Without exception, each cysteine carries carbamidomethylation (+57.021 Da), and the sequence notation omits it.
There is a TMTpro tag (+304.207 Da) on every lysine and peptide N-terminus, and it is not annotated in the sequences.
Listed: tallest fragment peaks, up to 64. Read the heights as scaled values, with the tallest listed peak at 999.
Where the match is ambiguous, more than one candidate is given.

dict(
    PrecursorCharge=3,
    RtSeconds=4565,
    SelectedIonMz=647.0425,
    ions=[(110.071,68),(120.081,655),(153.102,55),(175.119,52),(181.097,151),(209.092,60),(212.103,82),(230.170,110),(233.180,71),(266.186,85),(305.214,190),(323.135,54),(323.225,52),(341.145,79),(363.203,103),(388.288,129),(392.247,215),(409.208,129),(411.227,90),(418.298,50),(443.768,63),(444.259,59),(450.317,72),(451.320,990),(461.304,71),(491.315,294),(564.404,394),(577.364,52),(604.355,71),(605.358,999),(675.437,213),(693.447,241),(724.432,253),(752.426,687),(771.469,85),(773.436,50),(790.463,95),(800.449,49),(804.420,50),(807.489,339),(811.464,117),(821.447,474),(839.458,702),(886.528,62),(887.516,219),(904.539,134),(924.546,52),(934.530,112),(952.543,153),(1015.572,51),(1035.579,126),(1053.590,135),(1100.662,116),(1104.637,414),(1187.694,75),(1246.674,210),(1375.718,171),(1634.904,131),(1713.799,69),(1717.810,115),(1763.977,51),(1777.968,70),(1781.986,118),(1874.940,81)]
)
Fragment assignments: 451.320 [y1 +K], 564.404 [y2 +I], 693.447 [y3 +E], 807.489 [y4 +N], 904.539 [y5 +P], 1100.662 [y7 +LT[-18.0106]], 1187.694 [y8 +S], 392.247 [b1 +S], 491.315 [b2 +V], 605.358 [b3 +N], 752.426 [b4 +F], 839.458 [b5 +S], 952.543 [b6 +L], 1035.579 [b7 +T[-18.0106]], 1246.674 [b9 +PN], 1375.718 [b10 +E], 675.437 [y3-H2O], 790.463 [y4-NH3], 886.528 [y5-H2O], 887.516 [y5-NH3], 443.768 [y5-H2O^2], 444.259 [y5-NH3^2], 821.447 [b5-H2O], 934.530 [b6-H2O], 577.364 [a3], 724.432 [a4], 811.464 [a5], 924.546 [a6], 153.102 [int(T[-18.0106]P-CO)], 181.097 [int(T[-18.0106]P)], 212.103 [int(PN)], 323.135 [int(PNE-H2O)], 341.145 [int(PNE)], 120.081 [imm F], 305.214 [intact tag]
Peptide call: SVNFSLT[-18.0106]PNEIK, 0.85 or anything else, 0.15
Formula: C76[13C]14H145N17[15N]4O25; Mass error: -0.8 ppm; Share of listed intensity explained: 77%; Species: Rattus norvegicus; Measured neutral mass: 1938.106 Da

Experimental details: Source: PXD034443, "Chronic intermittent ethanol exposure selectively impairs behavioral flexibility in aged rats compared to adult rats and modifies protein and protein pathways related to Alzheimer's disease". The biological material was derived from Rattus norvegicus. Recorded for this sample: material: hippocampus; time: aged (70 weeks old at start); tmt mix: ethanol gavage and water gavage rats; fraction: 10. The digest was prepared with trypsin. Tandem mass spectra were obtained on Q Exactive HF.